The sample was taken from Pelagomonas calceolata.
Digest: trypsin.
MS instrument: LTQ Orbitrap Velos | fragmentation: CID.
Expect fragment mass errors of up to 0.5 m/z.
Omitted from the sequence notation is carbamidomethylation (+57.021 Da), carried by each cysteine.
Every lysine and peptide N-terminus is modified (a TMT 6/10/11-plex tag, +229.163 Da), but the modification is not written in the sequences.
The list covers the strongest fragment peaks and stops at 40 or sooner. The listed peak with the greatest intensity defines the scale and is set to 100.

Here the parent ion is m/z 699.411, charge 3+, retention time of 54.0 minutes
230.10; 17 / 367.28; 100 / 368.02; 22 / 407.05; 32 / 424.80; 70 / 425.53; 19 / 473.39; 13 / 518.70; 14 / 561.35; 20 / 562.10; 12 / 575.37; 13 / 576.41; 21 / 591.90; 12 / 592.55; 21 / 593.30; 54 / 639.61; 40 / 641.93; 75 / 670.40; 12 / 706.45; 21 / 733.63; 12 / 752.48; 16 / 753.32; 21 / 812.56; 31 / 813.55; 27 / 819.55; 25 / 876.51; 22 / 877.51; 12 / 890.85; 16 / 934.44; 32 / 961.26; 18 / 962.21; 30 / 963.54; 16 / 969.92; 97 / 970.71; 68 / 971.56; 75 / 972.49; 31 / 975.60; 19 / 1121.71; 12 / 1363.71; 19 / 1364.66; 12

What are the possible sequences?
SFEIIGVSADDKK
Confidence in the match: firm, 99%
Not ruled out: none found

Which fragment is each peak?
y2 = 733.63; y2²⁺ = 367.28; y3²⁺ = 424.80; y4 = 963.54; y6 = 1121.71; y6²⁺ = 561.35; y8²⁺ = 639.61; y10²⁺ = 752.48; y12²⁺ = 890.85; b3 = 593.30; b4 = 706.45; b5 = 819.55; b6 = 876.51; b7 = 975.60; b11 = 1363.71; b3-H2O = 575.37; b6 isotope = 877.51; b11 isotope = 1364.66

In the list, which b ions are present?
b3, b4, b5, b6, b7 and b11.